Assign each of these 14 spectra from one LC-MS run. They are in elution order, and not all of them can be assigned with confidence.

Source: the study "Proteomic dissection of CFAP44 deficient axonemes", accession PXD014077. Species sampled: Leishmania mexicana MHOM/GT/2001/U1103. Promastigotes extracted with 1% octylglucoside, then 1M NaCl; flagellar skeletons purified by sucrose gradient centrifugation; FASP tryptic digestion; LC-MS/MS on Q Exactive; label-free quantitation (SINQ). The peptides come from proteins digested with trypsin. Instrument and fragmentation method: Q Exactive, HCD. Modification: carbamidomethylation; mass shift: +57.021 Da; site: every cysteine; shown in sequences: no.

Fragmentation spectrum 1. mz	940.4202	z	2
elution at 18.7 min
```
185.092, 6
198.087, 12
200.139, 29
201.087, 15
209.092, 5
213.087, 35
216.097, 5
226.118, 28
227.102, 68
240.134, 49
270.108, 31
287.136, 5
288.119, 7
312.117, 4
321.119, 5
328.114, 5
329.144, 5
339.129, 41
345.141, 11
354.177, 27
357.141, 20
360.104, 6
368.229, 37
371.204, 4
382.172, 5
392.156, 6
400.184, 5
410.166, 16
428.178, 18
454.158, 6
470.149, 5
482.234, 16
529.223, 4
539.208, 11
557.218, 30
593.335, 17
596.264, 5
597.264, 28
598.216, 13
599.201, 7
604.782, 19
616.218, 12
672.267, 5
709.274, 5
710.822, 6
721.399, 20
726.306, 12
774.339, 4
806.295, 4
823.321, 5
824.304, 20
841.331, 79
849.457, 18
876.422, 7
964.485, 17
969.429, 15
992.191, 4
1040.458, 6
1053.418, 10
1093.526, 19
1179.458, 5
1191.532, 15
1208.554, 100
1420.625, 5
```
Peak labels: none made
Candidate peptides: no peptide assigned

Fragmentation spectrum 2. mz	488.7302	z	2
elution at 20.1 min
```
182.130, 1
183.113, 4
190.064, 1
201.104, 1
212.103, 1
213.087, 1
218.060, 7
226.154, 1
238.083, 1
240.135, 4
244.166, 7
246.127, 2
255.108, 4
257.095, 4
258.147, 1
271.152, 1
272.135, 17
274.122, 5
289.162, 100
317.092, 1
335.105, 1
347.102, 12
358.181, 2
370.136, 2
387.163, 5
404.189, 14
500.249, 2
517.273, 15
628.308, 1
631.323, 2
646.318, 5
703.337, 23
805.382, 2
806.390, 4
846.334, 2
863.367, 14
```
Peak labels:
- a2, 246.127
- b2, 274.122
- int(CDA), 347.102
- y5-NH3, 500.249
- y5, 517.273
- y7, 703.337
- y8-NH3, 846.334
- y8, 863.367
Candidate peptides:
  LCDAAAAER (70%)

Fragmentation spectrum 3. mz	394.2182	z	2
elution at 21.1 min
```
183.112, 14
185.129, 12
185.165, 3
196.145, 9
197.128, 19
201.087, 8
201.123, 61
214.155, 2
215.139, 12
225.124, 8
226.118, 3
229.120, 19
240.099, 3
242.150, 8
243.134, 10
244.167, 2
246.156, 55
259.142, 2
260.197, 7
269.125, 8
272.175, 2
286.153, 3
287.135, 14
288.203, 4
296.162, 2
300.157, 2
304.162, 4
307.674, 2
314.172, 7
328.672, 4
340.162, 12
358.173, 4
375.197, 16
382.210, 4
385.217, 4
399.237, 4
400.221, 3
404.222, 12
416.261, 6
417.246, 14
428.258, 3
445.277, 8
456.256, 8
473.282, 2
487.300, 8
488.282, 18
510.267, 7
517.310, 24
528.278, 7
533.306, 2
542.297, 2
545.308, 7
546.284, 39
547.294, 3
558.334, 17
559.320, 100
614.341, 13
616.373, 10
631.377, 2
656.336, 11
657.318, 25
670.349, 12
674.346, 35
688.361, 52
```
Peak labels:
- int(AL), 185.129
- int(EA), 201.087
- a2, 201.123
- int(LE-CO), 215.139
- int(LE-H2O), 225.124
- b2, 229.120
- int(LE), 243.134
- y2, 246.156
- int(EAL-H2O), 296.162
- b3, 300.157
- int(EAL), 314.172
- y3-NH3, 358.173
- y3, 375.197
- precursor-H2O^2+, 385.217
- y4, 488.282
- y5-NH3, 542.297
- y5, 559.320
- y6-H2O, 670.349
- y6, 688.361
Candidate peptides:
  VEALEAR (85%)

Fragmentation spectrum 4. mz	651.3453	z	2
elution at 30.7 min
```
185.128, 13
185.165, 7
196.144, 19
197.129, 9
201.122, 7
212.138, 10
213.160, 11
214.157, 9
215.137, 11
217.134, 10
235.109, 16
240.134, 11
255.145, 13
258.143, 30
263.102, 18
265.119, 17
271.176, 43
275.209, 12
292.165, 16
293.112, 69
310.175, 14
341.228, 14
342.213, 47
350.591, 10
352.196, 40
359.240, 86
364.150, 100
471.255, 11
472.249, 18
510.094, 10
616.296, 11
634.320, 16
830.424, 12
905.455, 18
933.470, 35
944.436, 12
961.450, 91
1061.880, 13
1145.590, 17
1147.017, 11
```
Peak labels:
- b2, 185.128
- y2-NH3, 255.145
- b3, 341.228
- y3-NH3, 352.196
- y5, 616.296
- b8, 933.470
- y8-NH3, 944.436
- y8, 961.450
Candidate peptides:
  ALRPFTSCPPR (70%)

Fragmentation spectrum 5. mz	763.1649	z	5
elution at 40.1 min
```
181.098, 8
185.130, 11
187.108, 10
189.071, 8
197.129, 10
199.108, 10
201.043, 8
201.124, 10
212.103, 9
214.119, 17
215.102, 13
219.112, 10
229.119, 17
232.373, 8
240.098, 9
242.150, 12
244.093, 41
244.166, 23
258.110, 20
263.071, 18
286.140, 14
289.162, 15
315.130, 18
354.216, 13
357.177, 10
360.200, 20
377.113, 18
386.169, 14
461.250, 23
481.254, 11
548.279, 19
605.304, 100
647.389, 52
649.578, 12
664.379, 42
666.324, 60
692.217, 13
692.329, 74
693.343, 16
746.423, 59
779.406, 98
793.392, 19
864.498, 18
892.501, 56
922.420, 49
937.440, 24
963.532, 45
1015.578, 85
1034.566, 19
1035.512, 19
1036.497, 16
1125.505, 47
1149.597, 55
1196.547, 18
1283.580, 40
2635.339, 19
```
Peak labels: none made
Candidate peptides: not identified

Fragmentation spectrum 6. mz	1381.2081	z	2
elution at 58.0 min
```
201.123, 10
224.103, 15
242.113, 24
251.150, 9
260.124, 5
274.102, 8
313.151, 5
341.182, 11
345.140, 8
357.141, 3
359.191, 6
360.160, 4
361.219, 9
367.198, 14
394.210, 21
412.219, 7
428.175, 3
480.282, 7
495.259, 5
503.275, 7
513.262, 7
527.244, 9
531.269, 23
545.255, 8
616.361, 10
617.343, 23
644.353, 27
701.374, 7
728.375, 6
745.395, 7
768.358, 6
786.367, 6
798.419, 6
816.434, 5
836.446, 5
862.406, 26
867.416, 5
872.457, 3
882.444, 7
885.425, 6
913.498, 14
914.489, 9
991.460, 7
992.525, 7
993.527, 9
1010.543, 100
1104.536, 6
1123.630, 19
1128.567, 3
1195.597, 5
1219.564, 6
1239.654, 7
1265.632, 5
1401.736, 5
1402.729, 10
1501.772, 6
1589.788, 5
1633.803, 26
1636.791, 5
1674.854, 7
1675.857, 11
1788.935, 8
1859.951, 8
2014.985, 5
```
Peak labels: none made
Candidate peptides: none found

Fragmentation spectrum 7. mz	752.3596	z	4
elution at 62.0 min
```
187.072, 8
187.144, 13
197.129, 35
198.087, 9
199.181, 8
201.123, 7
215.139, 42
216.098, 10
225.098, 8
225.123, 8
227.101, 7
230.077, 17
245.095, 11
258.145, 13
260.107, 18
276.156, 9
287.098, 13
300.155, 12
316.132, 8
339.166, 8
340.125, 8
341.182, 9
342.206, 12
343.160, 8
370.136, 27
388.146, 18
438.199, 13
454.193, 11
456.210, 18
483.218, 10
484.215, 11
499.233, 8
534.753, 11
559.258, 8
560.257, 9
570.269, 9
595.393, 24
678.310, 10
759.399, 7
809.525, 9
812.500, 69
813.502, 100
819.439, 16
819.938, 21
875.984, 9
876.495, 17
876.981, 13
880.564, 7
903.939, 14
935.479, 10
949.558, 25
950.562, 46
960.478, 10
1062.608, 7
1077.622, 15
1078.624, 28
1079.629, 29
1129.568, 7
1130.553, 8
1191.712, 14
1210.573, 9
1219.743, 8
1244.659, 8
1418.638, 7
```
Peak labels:
- a2, 215.139
- b2-H2O, 225.123
- y2-H2O, 258.145
- y2, 276.156
- b3-H2O, 339.166
- b4-H2O, 454.193
- y5, 678.310
- y15^2+, 903.939
- y16^2+, 960.478
Candidate peptides:
  EINDLYDSHIVANLRMDTIDCEIEK (60%)

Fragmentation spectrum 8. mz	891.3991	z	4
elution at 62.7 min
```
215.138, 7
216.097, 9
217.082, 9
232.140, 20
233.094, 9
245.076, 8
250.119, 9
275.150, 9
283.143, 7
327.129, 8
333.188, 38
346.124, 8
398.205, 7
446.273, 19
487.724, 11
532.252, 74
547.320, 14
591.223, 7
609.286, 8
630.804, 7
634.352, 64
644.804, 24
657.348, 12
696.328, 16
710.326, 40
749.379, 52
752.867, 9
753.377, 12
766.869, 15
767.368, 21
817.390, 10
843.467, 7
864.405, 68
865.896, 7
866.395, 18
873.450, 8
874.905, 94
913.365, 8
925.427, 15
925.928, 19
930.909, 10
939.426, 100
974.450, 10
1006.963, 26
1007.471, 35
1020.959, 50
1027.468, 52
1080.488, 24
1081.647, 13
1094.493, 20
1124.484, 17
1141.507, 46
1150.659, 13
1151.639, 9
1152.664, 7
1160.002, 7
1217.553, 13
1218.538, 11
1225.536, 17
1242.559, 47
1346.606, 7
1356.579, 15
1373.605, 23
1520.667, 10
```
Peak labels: none made
Candidate peptides: no peptide assigned

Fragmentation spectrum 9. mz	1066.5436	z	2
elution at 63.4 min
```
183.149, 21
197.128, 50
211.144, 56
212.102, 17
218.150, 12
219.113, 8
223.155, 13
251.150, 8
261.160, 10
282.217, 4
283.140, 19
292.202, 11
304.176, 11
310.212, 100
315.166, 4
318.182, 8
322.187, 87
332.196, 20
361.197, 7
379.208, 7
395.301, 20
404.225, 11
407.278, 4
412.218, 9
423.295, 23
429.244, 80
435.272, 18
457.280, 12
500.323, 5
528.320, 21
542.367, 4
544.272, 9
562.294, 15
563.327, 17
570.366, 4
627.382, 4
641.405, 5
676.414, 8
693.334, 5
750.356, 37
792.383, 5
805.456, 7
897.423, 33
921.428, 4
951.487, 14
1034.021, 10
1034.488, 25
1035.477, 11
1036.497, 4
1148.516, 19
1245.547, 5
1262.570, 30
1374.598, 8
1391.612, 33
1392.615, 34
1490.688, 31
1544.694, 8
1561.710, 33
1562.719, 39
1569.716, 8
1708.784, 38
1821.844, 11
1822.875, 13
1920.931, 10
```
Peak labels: none made
Candidate peptides: unassigned
Seems to contain ions of: LAHIQLEFCVETFDPNAK (2+, m/z 1066.53): y2 218.150, b3 322.187, y4 429.244, b4 435.272, y5 544.272, b5 563.327, b6 676.414, b7 805.456, y8 921.428, y13 1569.716

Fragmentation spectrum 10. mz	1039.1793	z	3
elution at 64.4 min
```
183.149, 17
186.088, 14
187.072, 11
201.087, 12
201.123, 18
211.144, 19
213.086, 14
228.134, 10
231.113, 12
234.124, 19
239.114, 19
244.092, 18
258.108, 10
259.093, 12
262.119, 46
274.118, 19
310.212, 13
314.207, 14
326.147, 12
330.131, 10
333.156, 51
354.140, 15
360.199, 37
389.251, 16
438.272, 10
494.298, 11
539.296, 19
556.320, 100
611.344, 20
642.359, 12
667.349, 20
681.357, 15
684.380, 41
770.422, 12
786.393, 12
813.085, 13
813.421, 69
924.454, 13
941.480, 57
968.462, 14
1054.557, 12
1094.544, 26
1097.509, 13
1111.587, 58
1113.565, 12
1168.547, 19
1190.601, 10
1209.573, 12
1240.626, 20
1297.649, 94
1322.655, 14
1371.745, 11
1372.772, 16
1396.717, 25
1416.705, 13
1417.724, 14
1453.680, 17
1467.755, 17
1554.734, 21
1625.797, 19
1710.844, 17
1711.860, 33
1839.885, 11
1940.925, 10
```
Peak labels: none made
Candidate peptides: no confident match

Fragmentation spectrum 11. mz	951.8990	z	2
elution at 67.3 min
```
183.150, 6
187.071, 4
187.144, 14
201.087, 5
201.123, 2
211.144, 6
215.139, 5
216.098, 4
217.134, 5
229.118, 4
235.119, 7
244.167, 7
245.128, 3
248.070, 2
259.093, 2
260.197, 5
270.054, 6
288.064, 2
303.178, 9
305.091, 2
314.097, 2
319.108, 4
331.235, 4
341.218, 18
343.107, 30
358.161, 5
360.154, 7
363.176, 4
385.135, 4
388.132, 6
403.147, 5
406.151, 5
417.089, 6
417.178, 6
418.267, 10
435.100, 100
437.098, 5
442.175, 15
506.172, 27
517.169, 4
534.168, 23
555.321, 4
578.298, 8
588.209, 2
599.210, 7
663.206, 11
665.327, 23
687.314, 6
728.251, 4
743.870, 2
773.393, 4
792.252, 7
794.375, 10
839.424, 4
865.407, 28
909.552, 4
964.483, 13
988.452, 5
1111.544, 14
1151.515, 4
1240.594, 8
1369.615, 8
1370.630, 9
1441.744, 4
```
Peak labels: none made
Candidate peptides: no reliable match

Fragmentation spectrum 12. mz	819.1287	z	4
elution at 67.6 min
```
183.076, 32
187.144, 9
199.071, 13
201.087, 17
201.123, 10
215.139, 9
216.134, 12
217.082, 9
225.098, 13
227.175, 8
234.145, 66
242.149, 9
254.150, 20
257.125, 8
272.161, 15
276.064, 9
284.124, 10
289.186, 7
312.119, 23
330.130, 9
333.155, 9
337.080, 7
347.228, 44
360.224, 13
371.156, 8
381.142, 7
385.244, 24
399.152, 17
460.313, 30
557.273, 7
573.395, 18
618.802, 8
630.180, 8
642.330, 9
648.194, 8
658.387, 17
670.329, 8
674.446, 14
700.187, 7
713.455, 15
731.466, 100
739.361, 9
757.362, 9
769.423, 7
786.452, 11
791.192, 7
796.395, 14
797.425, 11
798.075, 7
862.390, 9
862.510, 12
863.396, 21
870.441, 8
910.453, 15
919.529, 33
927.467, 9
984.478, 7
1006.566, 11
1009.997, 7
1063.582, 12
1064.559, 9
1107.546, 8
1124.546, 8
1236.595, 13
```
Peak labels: none made
Candidate peptides: unassigned

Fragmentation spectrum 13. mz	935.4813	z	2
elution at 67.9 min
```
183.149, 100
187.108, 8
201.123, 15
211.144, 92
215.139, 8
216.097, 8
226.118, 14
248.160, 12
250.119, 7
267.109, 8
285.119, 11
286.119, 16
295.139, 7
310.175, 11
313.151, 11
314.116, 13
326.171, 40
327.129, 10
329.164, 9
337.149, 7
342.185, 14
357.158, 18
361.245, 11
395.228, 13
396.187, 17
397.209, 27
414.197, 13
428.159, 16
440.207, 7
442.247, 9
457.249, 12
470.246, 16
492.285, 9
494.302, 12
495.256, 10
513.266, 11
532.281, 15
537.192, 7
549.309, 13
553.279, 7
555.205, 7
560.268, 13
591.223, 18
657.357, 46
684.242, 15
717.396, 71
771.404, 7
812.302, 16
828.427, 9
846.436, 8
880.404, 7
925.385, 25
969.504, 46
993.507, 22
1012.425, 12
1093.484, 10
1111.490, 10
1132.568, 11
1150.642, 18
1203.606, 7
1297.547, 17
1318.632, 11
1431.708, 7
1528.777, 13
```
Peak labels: none made
Candidate peptides: no peptide assigned

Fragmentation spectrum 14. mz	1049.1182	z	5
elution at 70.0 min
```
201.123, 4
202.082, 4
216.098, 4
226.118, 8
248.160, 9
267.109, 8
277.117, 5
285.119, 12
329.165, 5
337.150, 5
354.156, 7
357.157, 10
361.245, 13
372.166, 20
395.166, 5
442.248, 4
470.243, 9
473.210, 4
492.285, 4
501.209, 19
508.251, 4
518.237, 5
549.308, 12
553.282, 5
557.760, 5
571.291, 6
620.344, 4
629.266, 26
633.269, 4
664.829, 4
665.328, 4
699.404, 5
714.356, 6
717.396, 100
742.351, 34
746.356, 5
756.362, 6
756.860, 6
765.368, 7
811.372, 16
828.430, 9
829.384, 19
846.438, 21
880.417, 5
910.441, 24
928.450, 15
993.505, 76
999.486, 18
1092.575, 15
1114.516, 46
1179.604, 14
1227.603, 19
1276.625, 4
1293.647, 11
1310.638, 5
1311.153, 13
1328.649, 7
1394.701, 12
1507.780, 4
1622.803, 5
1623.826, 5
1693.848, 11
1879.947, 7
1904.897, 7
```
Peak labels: none made
Candidate peptides: no confident match